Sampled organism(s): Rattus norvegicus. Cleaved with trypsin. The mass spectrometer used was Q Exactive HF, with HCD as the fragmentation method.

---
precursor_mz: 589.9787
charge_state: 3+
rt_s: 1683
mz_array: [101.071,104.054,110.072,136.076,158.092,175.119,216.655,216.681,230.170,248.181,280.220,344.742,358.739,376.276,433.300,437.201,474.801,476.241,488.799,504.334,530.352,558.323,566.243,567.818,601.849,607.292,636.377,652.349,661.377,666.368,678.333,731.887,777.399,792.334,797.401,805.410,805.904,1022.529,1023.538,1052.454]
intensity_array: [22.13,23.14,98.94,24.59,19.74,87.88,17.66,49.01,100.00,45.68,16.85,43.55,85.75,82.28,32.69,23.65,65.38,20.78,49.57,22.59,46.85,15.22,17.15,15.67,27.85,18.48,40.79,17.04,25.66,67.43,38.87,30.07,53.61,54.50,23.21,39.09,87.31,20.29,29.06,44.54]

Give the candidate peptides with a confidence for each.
{"(+229.16)-K(+229.16)EPYPEEMMR": "99%"}

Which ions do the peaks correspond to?
  104.05 Imm-M
  136.08 Imm-Y
  158.09 y_1-NH3
  175.12 y_1
  230.17 tag ion
  358.74 b_2²⁺
  437.20 y_3
  488.80 b_4²⁺
  566.24 y_4
  601.85 b_6²⁺
  666.37 b_7²⁺
  731.89 b_8²⁺
  792.33 y_6
  797.40 b_9²⁺
  1052.45 y_8

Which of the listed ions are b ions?
b2, b4, b6, b7, b8 and b9.

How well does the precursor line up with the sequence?
m/z calculated: 589.9773. Resulting error: +2.4 ppm.